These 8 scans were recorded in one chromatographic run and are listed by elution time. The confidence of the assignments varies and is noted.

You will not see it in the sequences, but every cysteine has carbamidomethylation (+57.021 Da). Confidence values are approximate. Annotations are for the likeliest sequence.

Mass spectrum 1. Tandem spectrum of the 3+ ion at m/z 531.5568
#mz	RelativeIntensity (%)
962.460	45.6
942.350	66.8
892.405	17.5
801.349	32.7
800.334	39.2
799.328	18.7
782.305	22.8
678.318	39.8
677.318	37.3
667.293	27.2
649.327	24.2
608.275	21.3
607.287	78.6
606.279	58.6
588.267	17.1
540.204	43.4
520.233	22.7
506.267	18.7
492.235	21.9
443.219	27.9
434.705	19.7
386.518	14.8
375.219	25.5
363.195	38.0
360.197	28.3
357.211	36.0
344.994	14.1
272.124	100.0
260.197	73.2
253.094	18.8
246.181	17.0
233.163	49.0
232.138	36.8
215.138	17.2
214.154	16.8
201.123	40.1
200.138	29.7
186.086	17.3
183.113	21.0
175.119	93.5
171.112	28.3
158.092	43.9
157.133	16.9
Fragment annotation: 175.119 y1 +R; 360.197 y3 +GQ; 520.233 y4 +C; 667.293 y5 +F; 942.350 y7 +CD; 540.204 y8++ +H; 272.124 b3 +GDV; 158.092 y1-NH3
Peptide call: GDVEIHCDFCGQR - 99%
Share of listed intensity explained: 29%
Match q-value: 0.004
Precursor neutral mass: 1591.649 Da
Probably co-isolated: LFDDHGNIANESTR (3+), giving 363.195 y3; 606.279 y5; 677.318 y6; 799.328 b7

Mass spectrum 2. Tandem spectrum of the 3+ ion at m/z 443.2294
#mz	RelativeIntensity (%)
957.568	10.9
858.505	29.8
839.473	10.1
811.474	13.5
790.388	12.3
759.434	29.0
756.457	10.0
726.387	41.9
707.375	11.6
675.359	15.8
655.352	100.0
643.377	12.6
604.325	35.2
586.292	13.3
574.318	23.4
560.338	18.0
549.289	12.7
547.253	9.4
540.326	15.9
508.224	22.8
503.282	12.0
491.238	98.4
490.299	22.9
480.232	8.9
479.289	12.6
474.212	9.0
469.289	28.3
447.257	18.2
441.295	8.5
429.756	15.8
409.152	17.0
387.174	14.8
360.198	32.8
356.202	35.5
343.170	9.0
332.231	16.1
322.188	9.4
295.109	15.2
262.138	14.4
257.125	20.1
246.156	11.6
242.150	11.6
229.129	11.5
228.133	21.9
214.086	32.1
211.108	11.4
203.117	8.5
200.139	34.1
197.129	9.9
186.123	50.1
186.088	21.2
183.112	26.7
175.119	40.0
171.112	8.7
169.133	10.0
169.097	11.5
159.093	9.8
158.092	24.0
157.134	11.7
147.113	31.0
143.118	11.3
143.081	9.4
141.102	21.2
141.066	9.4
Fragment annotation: 147.113 y1 +K; 332.231 y3 +GK; 447.257 y4 +D; 560.338 y5 +L; 707.375 y6 +M[Oxidation]; 295.109 b2 +FM[Oxidation]; 409.152 b3 +N; 508.224 b4 +V; 643.377 y6-CH4SO; 756.457 y7-CH4SO
Peptide call: FM[Oxidation]NVLM[Oxidation]LDGKK - 90%
Share of listed intensity explained: 13%
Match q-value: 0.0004
Precursor neutral mass: 1326.666 Da
Probably co-isolated: RQALADALMNAR (3+), giving 175.119 y1; 246.156 y2; 356.202 b3; 360.198 y3; 469.289 b4; 491.238 y4; 540.326 b5; 604.325 y5; 655.352 b6; 675.359 y6; 726.387 b7; 790.388 y7; 839.473 b8

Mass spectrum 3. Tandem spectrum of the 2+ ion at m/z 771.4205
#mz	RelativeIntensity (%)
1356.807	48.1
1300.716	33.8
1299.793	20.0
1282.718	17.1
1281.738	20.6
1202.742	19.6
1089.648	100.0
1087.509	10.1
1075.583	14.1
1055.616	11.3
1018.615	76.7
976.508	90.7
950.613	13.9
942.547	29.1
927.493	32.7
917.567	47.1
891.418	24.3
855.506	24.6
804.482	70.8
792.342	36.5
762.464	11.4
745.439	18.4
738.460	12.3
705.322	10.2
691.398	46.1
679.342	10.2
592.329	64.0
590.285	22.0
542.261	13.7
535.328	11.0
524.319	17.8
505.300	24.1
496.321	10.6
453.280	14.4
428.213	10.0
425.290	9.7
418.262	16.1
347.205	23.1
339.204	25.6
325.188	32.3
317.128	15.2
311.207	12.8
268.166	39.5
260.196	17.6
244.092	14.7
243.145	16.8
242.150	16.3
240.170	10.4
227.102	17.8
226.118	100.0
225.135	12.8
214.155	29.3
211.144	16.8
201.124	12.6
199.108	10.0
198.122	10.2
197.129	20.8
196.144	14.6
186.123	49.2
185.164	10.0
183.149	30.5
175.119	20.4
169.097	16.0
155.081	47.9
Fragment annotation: 679.342 y6; 976.508 y9 +PTV; 1075.583 y10 +V; 242.150 b2 +QL; 339.204 b3 +P; 590.285 y5-H2O; 214.155 a2; 311.207 a3
Peptide call: QLPQVPTVAEQGFK - 90%
Share of listed intensity explained: 13%
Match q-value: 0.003
Precursor neutral mass: 1540.826 Da

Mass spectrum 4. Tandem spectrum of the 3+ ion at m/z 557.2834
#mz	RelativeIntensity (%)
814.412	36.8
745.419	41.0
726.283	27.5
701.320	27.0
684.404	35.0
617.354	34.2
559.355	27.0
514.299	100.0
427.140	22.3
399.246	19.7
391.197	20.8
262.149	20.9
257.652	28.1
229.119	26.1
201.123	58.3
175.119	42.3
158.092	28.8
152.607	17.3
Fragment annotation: 175.119 y1 +R; 514.299 y4 +PLE; 257.652 y4++; 684.404 y6 +GI; 399.246 y7++ +L; 427.140 b3 +CEH; 726.283 b6 +VAE; 158.092 y1-NH3
Peptide call: CEHVAEFLGIPLER - 90%
Share of listed intensity explained: 50%
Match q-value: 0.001
Precursor neutral mass: 1668.828 Da

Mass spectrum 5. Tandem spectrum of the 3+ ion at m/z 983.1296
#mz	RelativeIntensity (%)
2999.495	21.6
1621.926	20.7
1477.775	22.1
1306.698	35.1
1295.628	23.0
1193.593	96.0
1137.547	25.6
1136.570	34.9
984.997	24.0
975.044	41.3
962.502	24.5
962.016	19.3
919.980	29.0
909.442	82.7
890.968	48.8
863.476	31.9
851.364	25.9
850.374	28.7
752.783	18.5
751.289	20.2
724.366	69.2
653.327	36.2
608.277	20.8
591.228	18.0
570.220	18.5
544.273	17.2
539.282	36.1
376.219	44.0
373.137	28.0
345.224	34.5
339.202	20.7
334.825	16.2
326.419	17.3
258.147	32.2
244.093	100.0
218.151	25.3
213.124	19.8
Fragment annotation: 218.151 y2 +AK; 376.219 y4 +SA; 539.282 y5 +Y; 653.327 y6 +N; 724.366 y7 +A; 909.442 y9 +GQ; 1136.570 y11 +NL; 1193.593 y12 +G; 244.093 b2 +DQ; 373.137 b3 +E; 751.289 b7; 570.220 b6-H2O; 258.147 int. SGL
Peptide call: DQESGAYVNMTSTSGLIGNLGQANYSAAK - 90%
Share of listed intensity explained: 51%
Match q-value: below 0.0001
Precursor neutral mass: 2946.367 Da

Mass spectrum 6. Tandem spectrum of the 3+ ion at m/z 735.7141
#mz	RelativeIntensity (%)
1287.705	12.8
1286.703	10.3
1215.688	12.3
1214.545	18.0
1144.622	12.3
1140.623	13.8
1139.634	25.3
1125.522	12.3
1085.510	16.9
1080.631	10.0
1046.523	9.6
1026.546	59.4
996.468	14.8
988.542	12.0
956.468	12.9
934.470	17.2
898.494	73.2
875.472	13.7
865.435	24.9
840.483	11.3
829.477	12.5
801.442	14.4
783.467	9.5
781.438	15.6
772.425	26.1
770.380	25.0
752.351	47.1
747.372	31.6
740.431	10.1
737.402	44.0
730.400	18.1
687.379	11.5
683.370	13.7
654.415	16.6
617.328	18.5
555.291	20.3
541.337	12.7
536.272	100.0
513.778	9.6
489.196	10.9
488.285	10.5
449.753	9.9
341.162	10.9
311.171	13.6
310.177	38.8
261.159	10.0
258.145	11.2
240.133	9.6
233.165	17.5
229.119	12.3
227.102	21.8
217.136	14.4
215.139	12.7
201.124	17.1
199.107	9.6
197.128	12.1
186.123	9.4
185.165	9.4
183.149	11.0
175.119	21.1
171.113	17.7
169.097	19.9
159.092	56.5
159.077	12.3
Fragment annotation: 175.119 y1 +R; 488.285 y4 +IAE; 617.328 y5 +E; 730.400 y6 +I; 801.442 y7 +A; 898.494 y8 +P; 449.753 y8++; 934.470 b8
Peptide call: FGKLPFEDLMEPAIEIAER - 90%
Share of listed intensity explained: 15%
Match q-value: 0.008
Precursor neutral mass: 2204.120 Da
Probably co-isolated: KLAEVIEGADIFLGLSAAGVLKPEM[Oxidation]VQK (4+), giving 541.337 b5; 654.415 b6; 747.372 y6; 840.483 b8; 1026.546 b10; 1139.634 b11; 1286.703 b12

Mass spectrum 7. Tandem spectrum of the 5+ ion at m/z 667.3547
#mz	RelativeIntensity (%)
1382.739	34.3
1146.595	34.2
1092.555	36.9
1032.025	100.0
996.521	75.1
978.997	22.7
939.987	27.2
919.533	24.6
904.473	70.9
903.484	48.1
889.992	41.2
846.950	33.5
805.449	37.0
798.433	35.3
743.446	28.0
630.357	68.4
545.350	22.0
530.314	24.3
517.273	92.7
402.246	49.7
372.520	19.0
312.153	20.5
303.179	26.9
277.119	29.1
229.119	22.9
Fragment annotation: 303.179 y3 +AGR; 402.246 y4 +V; 517.273 y5 +D; 630.357 y6 +I; 743.446 y7 +I; 229.119 b2 +LD; 1092.555 b19-NH3++
Peptide call: LDYFLGQEHPLQHHVAITTIFEIIDVAGR - 60%
Precursor neutral mass: 3331.737 Da

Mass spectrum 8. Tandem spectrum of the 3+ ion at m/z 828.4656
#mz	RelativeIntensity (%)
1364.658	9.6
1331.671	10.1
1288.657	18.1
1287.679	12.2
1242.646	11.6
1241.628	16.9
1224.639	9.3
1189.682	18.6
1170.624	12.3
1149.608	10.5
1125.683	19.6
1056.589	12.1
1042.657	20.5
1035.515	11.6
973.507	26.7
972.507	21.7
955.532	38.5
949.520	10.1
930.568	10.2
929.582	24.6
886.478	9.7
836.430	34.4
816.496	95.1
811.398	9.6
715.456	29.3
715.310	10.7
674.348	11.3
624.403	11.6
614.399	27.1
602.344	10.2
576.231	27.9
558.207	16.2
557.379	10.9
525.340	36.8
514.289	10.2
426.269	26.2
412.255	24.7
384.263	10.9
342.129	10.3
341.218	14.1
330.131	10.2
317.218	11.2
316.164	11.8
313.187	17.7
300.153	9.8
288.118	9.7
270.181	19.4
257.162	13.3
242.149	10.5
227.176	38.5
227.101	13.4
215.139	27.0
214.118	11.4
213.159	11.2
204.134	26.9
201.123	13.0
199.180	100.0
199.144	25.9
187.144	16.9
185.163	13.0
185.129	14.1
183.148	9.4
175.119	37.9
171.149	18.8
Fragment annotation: 175.119 y1 +R; 557.379 y5; 614.399 y6 +G; 715.456 y7 +T; 816.496 y8 +T; 929.582 y9 +I; 1042.657 y10 +L; 1189.682 y11 +M[Oxidation]; 199.144 b2 +VV; 270.181 b3 +A; 341.218 b4 +A; 412.255 b5 +A; 525.340 b6 +L; 624.403 b7 +V; 384.263 y3-NH3; 171.149 a2; 214.118 int. AAA; 242.149 int. VAA; 313.187 int. VAAA; 342.129 int. PED
Peptide call: VVAAALVSPEDEIM[Oxidation]LITTGGVLIR - 99%
Share of listed intensity explained: 38%
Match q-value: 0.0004
Precursor neutral mass: 2482.375 Da

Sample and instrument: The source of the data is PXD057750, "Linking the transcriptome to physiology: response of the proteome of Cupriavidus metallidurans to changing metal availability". The origin of the sample is Cupriavidus metallidurans CH34. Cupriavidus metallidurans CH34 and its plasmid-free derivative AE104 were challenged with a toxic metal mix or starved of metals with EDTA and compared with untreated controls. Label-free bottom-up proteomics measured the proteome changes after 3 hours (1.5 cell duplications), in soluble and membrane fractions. The sample was digested using trypsin. Run on Orbitrap Exploris 480, fragmented with HCD.